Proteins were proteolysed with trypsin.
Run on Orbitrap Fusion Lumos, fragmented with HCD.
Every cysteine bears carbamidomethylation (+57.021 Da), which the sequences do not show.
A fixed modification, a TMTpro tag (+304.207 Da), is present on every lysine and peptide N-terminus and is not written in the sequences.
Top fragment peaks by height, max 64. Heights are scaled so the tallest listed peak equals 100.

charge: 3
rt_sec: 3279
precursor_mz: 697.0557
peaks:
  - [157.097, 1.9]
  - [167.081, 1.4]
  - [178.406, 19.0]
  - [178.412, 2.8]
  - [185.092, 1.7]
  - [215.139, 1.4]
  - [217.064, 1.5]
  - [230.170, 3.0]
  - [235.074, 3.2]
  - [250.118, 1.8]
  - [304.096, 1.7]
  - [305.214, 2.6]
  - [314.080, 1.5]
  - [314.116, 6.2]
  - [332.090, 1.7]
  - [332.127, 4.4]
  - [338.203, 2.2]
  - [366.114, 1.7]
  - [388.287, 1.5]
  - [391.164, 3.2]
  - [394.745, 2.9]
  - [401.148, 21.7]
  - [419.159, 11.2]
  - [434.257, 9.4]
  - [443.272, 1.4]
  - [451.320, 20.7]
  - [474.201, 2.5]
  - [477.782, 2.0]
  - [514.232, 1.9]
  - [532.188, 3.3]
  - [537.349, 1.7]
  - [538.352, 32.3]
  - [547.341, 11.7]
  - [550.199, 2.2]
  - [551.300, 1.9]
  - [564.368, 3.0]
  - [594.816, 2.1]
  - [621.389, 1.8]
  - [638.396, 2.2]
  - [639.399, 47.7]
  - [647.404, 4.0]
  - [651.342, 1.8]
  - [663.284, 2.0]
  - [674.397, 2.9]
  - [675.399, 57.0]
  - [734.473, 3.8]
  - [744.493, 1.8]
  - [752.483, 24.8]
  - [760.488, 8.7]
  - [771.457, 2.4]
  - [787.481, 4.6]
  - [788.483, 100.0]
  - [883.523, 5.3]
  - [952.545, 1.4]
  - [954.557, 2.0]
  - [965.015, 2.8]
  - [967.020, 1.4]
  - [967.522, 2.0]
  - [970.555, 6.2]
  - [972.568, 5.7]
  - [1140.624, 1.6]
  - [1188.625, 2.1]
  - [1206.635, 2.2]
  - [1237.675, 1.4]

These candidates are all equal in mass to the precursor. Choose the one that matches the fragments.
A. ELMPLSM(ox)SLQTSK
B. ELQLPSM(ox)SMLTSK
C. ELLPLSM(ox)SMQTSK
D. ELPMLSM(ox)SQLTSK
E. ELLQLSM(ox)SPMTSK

B

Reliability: 99%
Fragment ions: 451.32 (y1 +K), 538.35 (y2 +S), 639.40 (y3 +T), 752.48 (y4 +L), 883.52 (y5 +M), 970.56 (y6 +S), 651.34 (y9^2+ +PSM(ox)), 434.26 (b1 +E), 547.34 (b2 +L), 675.40 (b3 +Q), 788.48 (b4 +L), 972.57 (b6 +PS), 1206.64 (b8 +M(ox)S), 621.39 (y3-H2O), 734.47 (y4-H2O), 952.55 (y6-H2O), 1140.62 (y8-CH4SO), 1237.68 (y9-CH4SO), 771.46 (b4-NH3), 954.56 (b6-H2O), 1188.63 (b8-H2O), 647.40 (a3), 760.49 (a4), 157.10 (internal-PS-CO), 167.08 (internal-PS-H2O), 185.09 (internal-PS), 215.14 (internal-LT), 217.06 (internal-SM(ox)-H2O), 235.07 (internal-SM(ox)), 314.12 (internal-PSM(ox)-H2O), 332.13 (internal-PSM(ox)), 366.11 (internal-M(ox)SM), 419.16 (internal-PSM(ox)S), 550.20 (internal-PSM(ox)SM), 663.28 (internal-PSM(ox)SML), 305.21 (whole tag)